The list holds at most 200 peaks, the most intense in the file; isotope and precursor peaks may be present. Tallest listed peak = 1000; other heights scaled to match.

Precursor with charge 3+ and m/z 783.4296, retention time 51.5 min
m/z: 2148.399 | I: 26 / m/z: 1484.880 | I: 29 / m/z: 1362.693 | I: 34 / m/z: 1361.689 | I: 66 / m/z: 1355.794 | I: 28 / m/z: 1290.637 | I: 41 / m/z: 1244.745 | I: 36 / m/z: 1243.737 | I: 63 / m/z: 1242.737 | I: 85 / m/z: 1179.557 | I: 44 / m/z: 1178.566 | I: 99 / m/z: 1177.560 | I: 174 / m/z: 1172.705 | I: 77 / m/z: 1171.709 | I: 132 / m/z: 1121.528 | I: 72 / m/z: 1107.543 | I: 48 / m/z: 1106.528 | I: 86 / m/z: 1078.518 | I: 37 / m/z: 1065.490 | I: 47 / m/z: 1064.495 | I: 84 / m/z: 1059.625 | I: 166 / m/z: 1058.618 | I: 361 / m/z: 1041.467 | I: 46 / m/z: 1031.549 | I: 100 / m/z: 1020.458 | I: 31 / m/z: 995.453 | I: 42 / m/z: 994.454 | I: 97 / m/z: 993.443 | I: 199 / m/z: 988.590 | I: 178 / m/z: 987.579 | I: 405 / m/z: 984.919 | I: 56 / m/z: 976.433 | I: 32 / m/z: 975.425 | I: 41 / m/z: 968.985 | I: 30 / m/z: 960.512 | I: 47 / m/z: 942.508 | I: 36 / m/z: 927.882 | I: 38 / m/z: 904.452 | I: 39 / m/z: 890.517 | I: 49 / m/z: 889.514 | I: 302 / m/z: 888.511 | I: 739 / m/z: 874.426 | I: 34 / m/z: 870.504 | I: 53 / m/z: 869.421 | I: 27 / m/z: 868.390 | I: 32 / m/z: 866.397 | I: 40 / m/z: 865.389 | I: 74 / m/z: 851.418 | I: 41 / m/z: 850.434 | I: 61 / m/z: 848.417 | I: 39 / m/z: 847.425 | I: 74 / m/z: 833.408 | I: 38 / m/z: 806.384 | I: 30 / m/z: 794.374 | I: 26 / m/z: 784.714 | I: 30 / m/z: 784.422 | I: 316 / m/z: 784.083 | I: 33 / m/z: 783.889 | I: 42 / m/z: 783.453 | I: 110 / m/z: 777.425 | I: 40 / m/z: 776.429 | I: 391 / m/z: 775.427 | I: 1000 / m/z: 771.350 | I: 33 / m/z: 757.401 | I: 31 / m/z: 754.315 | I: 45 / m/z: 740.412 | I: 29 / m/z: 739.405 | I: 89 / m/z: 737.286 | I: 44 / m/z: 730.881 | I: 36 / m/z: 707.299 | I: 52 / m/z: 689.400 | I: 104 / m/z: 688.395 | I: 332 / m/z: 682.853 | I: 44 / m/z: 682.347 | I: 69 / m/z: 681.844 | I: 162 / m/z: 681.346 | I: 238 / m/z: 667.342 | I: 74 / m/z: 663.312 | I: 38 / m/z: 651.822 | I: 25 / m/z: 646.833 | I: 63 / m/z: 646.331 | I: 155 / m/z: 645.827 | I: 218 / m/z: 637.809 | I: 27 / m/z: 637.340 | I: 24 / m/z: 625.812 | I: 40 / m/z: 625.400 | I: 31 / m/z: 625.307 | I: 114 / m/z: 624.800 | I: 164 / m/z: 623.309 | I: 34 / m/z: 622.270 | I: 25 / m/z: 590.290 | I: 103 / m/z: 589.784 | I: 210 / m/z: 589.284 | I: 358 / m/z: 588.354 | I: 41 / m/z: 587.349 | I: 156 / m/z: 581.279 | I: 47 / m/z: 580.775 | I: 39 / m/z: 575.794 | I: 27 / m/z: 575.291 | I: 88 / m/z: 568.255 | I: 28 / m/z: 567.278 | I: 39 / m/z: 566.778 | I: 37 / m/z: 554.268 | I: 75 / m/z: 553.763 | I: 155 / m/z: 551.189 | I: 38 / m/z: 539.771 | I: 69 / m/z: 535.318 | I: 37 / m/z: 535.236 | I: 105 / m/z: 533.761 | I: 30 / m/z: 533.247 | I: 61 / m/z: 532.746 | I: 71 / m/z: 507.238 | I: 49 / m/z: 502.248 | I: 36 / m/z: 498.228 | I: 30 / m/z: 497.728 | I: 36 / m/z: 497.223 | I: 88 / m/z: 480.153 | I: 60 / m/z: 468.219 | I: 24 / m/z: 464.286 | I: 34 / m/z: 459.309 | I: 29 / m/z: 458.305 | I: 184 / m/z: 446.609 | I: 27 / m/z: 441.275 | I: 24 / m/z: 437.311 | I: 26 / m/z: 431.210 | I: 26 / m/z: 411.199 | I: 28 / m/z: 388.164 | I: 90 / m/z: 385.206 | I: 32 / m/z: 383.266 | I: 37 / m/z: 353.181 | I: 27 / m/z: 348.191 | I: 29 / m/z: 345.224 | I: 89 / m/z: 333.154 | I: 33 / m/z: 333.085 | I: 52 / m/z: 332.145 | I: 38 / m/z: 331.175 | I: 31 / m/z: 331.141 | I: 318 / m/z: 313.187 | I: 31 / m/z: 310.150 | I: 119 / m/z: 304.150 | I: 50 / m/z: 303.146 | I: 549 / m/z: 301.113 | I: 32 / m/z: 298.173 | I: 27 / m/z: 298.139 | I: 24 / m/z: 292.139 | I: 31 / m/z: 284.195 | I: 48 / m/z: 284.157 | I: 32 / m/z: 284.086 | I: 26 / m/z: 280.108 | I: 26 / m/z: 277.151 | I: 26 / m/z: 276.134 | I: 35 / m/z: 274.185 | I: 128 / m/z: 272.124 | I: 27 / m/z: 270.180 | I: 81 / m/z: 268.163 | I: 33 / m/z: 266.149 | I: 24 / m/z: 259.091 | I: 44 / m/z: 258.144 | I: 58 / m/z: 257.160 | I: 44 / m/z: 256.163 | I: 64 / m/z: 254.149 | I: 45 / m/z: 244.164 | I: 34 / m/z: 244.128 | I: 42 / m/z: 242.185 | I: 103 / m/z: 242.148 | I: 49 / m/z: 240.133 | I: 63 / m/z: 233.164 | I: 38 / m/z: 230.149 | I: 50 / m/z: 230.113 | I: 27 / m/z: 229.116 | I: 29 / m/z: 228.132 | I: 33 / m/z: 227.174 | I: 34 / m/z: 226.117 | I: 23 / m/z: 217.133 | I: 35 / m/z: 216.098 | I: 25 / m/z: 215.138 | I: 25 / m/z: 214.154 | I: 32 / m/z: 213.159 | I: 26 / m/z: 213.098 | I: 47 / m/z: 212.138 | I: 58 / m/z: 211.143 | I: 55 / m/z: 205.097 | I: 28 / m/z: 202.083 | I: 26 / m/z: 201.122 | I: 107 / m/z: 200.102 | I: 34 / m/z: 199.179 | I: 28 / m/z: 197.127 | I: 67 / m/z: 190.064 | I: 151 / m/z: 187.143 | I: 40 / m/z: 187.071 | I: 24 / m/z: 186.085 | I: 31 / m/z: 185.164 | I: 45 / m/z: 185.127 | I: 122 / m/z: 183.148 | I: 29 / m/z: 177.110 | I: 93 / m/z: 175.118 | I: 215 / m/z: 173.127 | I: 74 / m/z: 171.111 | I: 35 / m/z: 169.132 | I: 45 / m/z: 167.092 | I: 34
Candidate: (cam)-C(cam)LGFSDKQIALAVLSTELAVR
Confidence: toss-up
What each peak is: 175.118: y1, 274.185: y2, 345.224: y3, 458.305: y4, 587.349: y5, 688.395: y6, 775.427: y7, 888.511: y8, 987.579: y9, 1058.618: y10, 1171.709: y11, 1242.737: y12, 331.141: b2, 388.164: b3, 535.236: b4, 622.270: b5, 737.286: b6, 865.389: b7, 993.443: b8, 497.223: b8²⁺, 1106.528: b9, 553.763: b9²⁺, 1177.560: b10, 589.284: b10²⁺, 1290.637: b11, 645.827: b11²⁺, 1361.689: b12, 681.346: b12²⁺, 730.881: b13²⁺, 257.160: y2-NH3, 441.275: y4-NH3, 870.504: y8-H2O, 975.425: b8-H2O, 580.775: b10-NH3²⁺, 190.064: a1, 303.146: a2, 507.238: a4, 171.111: internal-LG, 173.127: internal-LS-CO, 185.127: internal-IA, 185.164: internal-VL-CO, 201.122: internal-LS, 205.097: internal-GF, 213.159: internal-VL, 214.154: internal-QI-CO, 242.148: internal-QI, 244.128: internal-DK, 256.163: internal-ALA, 284.195: internal-LAV, 313.187: internal-QIA, 431.210: internal-LSTE, 304.150: a2+i, 332.145: b2+i, 459.309: y4+i, 497.728: b8²⁺+i, 498.228: b8²⁺+2i, 554.268: b9²⁺+i, 581.279: b10-NH3²⁺+i, 588.354: y5+i, 589.784: b10²⁺+i, 590.290: b10²⁺+2i, 646.331: b11²⁺+i, 646.833: b11²⁺+2i, 681.844: b12²⁺+i, 682.347: b12²⁺+2i, 682.853: b12²⁺+3i, 689.400: y6+i, 776.429: y7+i, 866.397: b7+i, 889.514: y8+i, 890.517: y8+2i, 976.433: b8-H2O+i, 988.590: y9+i, 994.454: b8+i, 995.453: b8+2i, 1059.625: y10+i, 1172.705: y11+i, 1178.566: b10+i, 1243.737: y12+i, 1244.745: y12+2i, 1362.693: b12+i

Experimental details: Derived from Homo sapiens. Recorded for this sample: strain: HepG2; material: cell lysate; genotype: stable expression of FLAG-tagged CAD; treatment: pull-down with bait FLAG-CAD; extract: anti-FLAG M2 affinity purification, on-bead tryptic digest. The protease here was trypsin. Instrument used: Q Exactive. Fragmentation used: HCD.